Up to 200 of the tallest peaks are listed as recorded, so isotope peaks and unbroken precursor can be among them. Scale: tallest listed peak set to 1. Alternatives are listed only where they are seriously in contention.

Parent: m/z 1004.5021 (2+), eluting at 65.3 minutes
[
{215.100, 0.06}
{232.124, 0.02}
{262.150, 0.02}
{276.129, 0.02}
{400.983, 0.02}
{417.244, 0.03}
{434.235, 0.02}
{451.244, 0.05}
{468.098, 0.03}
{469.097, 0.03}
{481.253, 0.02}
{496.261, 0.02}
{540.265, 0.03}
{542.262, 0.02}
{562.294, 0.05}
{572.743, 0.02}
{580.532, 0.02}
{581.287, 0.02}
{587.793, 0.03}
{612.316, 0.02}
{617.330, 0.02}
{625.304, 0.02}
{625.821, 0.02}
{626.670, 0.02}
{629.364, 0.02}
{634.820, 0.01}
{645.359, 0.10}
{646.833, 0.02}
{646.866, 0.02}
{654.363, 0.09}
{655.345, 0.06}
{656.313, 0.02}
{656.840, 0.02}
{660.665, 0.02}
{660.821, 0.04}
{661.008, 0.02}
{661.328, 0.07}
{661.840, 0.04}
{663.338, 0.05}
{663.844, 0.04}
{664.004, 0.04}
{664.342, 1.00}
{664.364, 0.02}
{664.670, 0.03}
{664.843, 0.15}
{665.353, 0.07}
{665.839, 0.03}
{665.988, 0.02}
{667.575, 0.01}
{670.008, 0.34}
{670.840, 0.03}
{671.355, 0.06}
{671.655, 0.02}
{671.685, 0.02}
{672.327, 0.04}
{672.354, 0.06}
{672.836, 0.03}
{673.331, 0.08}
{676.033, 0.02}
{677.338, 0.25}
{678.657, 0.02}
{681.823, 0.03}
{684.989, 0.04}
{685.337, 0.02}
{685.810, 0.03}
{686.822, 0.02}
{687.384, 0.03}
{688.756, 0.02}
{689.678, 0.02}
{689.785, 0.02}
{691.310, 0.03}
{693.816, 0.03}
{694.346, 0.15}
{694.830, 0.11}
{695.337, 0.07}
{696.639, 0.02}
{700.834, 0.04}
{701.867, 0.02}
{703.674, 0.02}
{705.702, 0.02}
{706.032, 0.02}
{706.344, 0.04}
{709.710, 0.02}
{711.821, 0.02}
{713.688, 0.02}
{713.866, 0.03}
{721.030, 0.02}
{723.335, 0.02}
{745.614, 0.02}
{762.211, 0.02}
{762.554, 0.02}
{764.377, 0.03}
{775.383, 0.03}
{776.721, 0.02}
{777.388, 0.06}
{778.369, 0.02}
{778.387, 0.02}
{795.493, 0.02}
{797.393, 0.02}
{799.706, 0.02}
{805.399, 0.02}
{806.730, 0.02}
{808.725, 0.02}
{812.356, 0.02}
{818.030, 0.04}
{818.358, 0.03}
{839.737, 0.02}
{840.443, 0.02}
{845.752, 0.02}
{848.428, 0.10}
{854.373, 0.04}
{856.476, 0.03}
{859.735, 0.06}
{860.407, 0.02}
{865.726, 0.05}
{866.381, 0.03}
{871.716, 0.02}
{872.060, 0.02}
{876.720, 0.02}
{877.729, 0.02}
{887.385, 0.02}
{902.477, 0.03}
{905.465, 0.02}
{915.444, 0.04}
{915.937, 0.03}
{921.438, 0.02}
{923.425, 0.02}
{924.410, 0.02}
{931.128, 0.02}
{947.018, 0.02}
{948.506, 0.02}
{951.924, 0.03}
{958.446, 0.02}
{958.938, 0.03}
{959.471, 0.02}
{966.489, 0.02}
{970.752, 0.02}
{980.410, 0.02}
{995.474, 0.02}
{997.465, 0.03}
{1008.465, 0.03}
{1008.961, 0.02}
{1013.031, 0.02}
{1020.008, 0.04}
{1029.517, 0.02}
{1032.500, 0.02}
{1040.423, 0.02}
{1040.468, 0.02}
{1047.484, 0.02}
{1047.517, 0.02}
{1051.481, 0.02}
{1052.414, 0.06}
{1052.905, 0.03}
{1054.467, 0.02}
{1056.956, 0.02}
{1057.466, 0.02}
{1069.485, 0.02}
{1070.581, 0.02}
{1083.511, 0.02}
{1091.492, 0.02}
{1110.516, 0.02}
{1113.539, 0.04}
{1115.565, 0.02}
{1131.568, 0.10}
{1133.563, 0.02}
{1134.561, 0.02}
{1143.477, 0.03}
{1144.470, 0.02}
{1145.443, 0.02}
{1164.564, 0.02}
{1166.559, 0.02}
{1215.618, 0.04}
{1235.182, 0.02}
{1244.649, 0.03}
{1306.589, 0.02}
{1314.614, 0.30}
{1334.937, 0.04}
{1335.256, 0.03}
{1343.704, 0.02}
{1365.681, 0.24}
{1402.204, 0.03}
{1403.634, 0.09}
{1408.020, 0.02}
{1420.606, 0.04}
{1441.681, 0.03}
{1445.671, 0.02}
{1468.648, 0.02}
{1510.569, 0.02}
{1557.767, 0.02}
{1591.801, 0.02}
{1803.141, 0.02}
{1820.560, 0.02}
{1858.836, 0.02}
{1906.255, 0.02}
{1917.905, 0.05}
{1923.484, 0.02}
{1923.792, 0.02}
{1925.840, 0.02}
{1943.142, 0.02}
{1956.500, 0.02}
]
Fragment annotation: 262.15 -> y2; 434.24 -> y4; 562.29 -> y5; 777.39 -> y7; 848.43 -> y8; 481.25 -> y9^2+; 1047.52 -> b10; 672.35 -> y6-18; 673.33 -> y6-17; 1029.52 -> b10-18; 1557.77 -> b15-17; 778.39 -> y7 13C
Best match: LSSSELGEMLLASQQTASR, probability 0.90
Modified residues: none
Elemental formula: C82H142N24O32S
Explained intensity: 6%
Backbone bonds with an ion: 6 of 18
Source protein: Riboflavin kinase (ribK, A0A1N5V0W9)
Organism: Cuniculiplasma divulgatum
Observed mass: 2006.990 Da
Order taken from the database: L1-L10, S13-Q14, T16-A17, S18-R19

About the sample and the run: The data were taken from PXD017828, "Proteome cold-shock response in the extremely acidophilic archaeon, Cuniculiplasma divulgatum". Derived from Cuniculiplasma divulgatum. Conditions of this sample: strain: S5 (JCM 30642T); material: cells; medium: modified DSMZ medium 88. Proteins were cut into peptides with trypsin.